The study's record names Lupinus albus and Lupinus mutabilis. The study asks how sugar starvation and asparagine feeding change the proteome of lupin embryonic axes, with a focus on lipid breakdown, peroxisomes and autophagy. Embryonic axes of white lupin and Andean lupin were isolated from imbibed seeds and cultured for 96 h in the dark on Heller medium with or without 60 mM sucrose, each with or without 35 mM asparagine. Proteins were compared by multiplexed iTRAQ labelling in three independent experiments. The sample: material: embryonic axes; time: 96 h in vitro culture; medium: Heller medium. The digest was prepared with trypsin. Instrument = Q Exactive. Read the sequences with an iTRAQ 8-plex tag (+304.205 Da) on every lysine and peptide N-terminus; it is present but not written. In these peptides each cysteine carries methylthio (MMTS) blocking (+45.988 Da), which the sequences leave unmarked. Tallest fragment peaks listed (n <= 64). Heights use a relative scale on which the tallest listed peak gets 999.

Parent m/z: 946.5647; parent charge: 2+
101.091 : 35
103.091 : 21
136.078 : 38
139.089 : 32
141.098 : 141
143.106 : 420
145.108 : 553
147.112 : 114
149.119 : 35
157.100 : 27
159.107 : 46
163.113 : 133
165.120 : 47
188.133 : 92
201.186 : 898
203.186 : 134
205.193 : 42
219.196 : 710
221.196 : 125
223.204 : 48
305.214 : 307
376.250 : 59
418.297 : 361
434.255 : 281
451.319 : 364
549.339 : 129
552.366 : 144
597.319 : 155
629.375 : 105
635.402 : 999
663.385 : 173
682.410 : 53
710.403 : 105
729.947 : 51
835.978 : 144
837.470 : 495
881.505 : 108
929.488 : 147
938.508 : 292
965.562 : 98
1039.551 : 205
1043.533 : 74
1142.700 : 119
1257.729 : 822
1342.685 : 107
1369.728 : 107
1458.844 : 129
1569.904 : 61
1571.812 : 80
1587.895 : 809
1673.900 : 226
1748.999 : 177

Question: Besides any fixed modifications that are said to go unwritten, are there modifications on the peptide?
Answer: No, there is none to report.

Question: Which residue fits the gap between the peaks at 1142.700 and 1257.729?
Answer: That is a gap of 115.029, so it matches aspartate (D) (residue mass 115.027).

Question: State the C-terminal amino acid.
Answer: K (lysine).

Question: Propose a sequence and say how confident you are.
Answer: EYLKDPSK (0.95)

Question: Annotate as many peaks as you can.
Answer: y1 (451.319) | y3 (635.402) | y7^2 (729.947) | b1 (434.255) | b2 (597.319) | b3 (710.403) | b4 (1142.700) | b5 (1257.729) | b5^2 (629.375) | a3 (682.410) | Y immonium (136.078) | intact tag (305.214)

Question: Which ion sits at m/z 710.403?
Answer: What appears at m/z 710.403 is b3, namely the first 3 residues (EYL), charge 1+.

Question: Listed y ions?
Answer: y1, y3 and y7.